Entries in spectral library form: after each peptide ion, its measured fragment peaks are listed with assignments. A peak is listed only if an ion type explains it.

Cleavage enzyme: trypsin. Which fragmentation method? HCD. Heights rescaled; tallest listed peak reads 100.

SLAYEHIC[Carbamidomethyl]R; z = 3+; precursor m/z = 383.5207
173.128	100 = a2
136.075	31 = imm. Y
175.118	20 = y1
201.123	18 = b2
110.071	10 = imm. H
293.148	8 = y4^2
448.231	7 = y3
585.287	6 = y4
714.327	6 = y5
158.092	4 = y1-NH3
439.203	4 = y6^2
474.720	3 = y7^2
Match probability: 99%